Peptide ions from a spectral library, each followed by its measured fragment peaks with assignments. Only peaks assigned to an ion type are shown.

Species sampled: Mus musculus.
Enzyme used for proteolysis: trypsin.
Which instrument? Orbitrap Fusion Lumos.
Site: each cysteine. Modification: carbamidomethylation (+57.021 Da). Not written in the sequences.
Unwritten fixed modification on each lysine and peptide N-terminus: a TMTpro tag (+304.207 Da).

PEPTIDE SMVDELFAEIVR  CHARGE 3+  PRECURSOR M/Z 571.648
102.055[35] Imm-E
104.053[7] Imm-M
120.081[87] Imm-F
158.093[6] y1-NH3
173.093[2] int(AE-CO)
175.120[40] y1
185.166[3] int(IV-CO)
191.119[10] int(FA-CO)
201.087[10] int(AE)
213.161[4] int(IV)
215.105[7] int(VD)
215.140[7] int(EL-CO)
217.083[4] int(DE-CO)
219.115[14] int(FA)
233.166[5] int(LF-CO)
243.136[4] int(EL)
245.078[21] int(DE)
257.162[15] y2-NH3
261.161[3] int(LF)
274.188[10] y2
305.216[6] whole tag
314.171[10] int(AEI)
348.156[20] int(FAE)
364.252[3] a1
370.246[4] y3-NH3
387.273[20] y3
392.249[38] b1
461.242[6] int(ELFA)
495.296[13] a2
498.308[4] y4-H2O
505.279[8] b2-H2O
516.315[28] y4
523.289[67] b2
587.354[80] y5
594.362[8] a3
622.358[36] b3
734.422[100] y6
737.384[97] b4
838.432[16] a5
847.511[18] y7
866.428[85] b5
951.520[3] a6
976.550[4] y8
979.508[11] b6
1091.576[8] y9
Confidence: secure

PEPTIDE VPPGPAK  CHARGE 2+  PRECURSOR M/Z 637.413
155.082[11] int(PG)
167.119[5] int(PP-CO)
195.115[3] int(PP)
252.136[7] int(PPG)
305.216[68] whole tag
323.175[5] int(PGPA)
338.720[6] y4 2+
376.290[93] a1
387.248[24] y5 2+
404.285[94] b1
420.225[7] int(PPGPA)
435.774[42] y6 2+
451.323[35] y1
522.357[15] y2
619.415[36] y3
676.434[65] y4
773.488[80] y5
870.541[100] y6
Confidence: secure

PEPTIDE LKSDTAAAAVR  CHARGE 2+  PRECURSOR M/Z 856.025
175.120[35] y1
305.216[11] whole tag
390.305[8] a1
416.264[6] y4
418.301[12] b1
487.300[4] y5
558.340[7] y6
612.879[11] b6 2+
648.397[14] b7 2+
659.387[100] y7
683.917[22] b8 2+
719.440[13] b9 2+
757.386[5] y8-NH3
774.413[9] y8
847.030[4] precursor-H2O 2+
847.517[8] precursor-NH3 2+
850.605[4] b2
861.447[11] y9
1052.660[12] b4
1224.740[4] b6
1293.741[11] y10
1295.783[4] b7
1366.823[6] b8
1437.854[4] b9
Confidence: secure